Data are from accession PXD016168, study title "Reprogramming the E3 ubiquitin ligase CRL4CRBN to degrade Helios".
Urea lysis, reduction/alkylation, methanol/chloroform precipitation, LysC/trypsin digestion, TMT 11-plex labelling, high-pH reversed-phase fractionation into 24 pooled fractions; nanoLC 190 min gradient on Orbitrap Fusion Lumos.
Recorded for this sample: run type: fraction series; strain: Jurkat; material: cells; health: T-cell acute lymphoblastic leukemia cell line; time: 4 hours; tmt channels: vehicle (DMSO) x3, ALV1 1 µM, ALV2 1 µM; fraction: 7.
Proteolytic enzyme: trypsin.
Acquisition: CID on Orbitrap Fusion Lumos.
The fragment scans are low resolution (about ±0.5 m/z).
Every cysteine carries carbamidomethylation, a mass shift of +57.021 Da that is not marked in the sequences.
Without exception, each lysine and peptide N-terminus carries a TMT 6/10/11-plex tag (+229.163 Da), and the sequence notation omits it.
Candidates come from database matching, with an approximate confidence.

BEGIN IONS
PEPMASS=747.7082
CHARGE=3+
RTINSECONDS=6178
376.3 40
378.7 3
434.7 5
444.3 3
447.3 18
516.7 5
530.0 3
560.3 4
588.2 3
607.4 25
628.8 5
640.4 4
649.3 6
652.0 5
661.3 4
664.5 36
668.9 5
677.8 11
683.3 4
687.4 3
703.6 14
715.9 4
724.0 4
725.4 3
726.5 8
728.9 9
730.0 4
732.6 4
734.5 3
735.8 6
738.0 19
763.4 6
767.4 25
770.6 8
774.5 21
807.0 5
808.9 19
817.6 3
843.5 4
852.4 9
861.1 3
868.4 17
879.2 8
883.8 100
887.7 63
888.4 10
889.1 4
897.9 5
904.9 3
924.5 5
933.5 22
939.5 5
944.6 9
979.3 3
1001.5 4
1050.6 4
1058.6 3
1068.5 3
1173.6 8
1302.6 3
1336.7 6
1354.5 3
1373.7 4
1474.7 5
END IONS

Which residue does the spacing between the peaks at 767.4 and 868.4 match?
Gap: 101.0 | Match: threonine (T) | Residue mass: 101.0

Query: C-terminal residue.
It is lysine (K).

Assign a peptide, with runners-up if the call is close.
GCITIIGGGDT[Formyl]ATCCAK, probability 90%

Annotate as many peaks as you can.
m/z 376.3: y1
m/z 447.3: y2
m/z 607.4: y3
m/z 767.4: y4
m/z 868.4: y5
m/z 434.7: y5 2+
m/z 939.5: y6
m/z 1068.5: y7
m/z 649.3: y10 2+
m/z 1354.5: y11
m/z 677.8: y11 2+
m/z 734.5: y12 2+
m/z 560.3: b3
m/z 661.3: b4
m/z 774.5: b5
m/z 887.7: b6
m/z 944.6: b7
m/z 1001.5: b8
m/z 1058.6: b9
m/z 1173.6: b10
m/z 1302.6: b11
m/z 652.0: b11 2+
m/z 1373.7: b12
m/z 687.4: b12 2+
m/z 1474.7: b13
m/z 738.0: b13 2+
m/z 933.5: b16 2+
m/z 1050.6: y7-H2O
m/z 668.9: y11-H2O 2+
m/z 728.9: b13-H2O 2+
m/z 808.9: b14-H2O 2+
m/z 924.5: b16-H2O 2+

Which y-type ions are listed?
y1, y2, y3, y4, y5, y6, y7, y10, y11 and y12.

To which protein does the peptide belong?
Phosphoglycerate kinase 1 (PGK1, P00558), residues 366 to 382.

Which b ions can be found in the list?
b3, b4, b5, b6, b7, b8, b9, b10, b11, b12, b13 and b16.